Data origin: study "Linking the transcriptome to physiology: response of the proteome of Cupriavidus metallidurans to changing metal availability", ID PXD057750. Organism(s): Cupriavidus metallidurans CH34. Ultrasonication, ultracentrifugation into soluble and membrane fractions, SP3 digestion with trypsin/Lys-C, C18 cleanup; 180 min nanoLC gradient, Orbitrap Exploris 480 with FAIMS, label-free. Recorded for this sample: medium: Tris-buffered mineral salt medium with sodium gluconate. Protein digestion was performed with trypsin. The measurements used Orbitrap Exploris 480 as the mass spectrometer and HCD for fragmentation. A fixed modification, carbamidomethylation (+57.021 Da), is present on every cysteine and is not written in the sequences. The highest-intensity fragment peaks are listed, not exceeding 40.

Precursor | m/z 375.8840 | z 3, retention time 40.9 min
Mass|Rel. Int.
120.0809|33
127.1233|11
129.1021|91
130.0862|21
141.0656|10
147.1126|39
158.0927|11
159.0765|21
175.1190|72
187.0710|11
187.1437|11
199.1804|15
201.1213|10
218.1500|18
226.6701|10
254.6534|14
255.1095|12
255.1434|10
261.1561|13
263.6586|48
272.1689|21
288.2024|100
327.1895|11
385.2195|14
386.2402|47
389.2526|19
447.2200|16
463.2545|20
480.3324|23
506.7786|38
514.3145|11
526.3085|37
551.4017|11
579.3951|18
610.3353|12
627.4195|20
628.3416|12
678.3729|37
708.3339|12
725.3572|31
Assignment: IDRIPQDLR
Assignment confidence: high, 99%
Elemental formula: C48H84N16O15; Monoisotopic mass: 1124.6302 Da; Backbone bonds with an ion: 5 of 8; From protein: Ribonucleoside-diphosphate reductase (nrdA, Q1LIR6); Protein positions: 845-853; Organism: Cupriavidus metallidurans
Annotated peaks:
| m/z | ion |
|---|---|
| 175.1190 | y1 |
| 288.2024 | y2 |
| 628.3416 | y5 |
| 506.7786 | y8 2+ |
| 385.2195 | b3 |
| 158.0927 | y1-NH3 |
| 610.3353 | y5-H2O |
| 201.1213 | a2 |